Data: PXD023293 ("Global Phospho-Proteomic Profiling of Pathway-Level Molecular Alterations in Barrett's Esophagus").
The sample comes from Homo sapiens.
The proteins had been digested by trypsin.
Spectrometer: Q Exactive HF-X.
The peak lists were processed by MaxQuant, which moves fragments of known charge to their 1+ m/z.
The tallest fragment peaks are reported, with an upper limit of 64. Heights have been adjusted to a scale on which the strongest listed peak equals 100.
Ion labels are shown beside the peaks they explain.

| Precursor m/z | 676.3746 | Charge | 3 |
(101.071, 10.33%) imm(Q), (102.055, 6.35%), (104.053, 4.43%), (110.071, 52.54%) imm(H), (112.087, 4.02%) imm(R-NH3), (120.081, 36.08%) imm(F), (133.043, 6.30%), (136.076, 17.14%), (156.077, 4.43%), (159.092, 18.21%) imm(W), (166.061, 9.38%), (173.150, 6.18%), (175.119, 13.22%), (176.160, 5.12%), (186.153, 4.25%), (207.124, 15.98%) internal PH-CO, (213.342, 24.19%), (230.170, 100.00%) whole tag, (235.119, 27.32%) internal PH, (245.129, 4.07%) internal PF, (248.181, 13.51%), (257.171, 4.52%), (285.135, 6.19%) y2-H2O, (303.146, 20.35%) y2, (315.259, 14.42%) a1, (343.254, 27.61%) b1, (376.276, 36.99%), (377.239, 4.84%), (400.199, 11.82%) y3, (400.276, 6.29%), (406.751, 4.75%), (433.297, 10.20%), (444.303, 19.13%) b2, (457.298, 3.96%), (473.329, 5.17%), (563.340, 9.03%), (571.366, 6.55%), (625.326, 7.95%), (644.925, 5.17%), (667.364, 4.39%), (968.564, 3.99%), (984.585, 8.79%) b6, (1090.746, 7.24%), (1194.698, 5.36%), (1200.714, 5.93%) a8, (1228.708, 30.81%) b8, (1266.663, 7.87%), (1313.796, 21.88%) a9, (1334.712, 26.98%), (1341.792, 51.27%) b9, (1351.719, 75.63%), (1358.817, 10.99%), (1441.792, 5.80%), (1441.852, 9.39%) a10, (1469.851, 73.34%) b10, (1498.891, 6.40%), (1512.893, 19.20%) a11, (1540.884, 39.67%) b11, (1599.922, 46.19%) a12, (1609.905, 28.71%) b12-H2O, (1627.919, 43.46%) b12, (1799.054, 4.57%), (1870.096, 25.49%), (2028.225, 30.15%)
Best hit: (tmt)-LTPTWRPFLQASPHF 99%
Mods: a TMT 6/10/11-plex tag on the N-terminus
Elemental formula: C95[13C]4H144N23[15N]O22
Mass error: +1.4 ppm
Share of listed intensity explained: 63%
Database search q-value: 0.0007
Protein's organism: Homo sapiens
Observed mass: 2026.102 Da
Stretches of unproven order: P3-R6, P7-F8, H14-F15